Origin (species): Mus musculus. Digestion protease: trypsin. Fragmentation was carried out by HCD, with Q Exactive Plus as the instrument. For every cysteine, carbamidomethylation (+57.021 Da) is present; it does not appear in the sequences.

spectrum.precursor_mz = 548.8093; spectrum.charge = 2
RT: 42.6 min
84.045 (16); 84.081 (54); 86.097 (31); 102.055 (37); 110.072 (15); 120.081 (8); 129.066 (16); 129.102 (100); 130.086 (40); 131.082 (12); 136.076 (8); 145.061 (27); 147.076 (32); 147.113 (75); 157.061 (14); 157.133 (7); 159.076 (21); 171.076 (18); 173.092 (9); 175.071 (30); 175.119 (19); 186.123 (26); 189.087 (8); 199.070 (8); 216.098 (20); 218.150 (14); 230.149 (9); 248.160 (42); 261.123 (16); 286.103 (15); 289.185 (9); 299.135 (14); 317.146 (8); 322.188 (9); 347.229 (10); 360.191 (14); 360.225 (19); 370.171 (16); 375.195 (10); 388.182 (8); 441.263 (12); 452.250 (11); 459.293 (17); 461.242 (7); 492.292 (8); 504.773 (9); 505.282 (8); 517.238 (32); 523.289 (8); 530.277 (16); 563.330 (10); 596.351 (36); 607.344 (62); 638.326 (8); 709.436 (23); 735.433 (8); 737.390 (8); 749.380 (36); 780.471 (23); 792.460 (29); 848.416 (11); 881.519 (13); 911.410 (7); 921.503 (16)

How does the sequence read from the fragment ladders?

Precursor neutral mass is 1095.604 Da (m/z 548.8093, charge state 2+).

Take water plus a proton (19.018) as the start and read the y series from the C-terminus:
y1 147.113: +128.095 = K
y2 218.150: +71.037 = A
y3 289.185: +71.035 = A
y4 360.225: +71.040 = A
y5 459.293: +99.068 = V
y6 596.351: +137.058 = H
y7 709.436: +113.085 = L/I
y8 780.471: +71.035 = A
y9 881.519: +101.048 = T
Between the last y ion and the whole peptide (MH+): 215.09 = possibly N + T, or Q + S (order not shown)

b ladder as read from the N-terminus, with a proton (1.007) as the base:
b2 145.061: +144.054 = possibly G + S (order not shown)
b3 216.098: +71.037 = A
b4 317.146: +101.048 = T
b5 388.182: +71.036 = A
b7 638.326: +250.144 = possibly H + L/I (order not shown)
b8 737.390: +99.064 = V

Sequence with mass gaps: <gap 144.054>ATALHVAAAK. L stands for leucine or isoleucine, which have the same mass.

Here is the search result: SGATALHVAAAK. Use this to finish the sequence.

- SG: calculated 144.053, observed 144.054
Its calculated mass is 1095.604 Da, and the precursor gives 1095.604.

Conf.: very strong
Ions assigned: 84.081 = imm. K-NH3, 86.097 = imm. L/I, 110.072 = imm. H, 129.102 = y1-H2O, 130.086 = y1-NH3, 145.061 = b2, 147.113 = y1, 216.098 = b3, 218.150 = y2, 289.185 = y3, 299.135 = b4-H2O, 317.146 = b4, 322.188 = internal ALH, 360.191 = b8-H2O 2+, 360.225 = y4, 370.171 = b5-H2O, 388.182 = b5, 441.263 = y9 2+, 459.293 = y5, 596.351 = y6, 638.326 = b7, 709.436 = y7, 737.390 = b8, 780.471 = y8, 881.519 = y9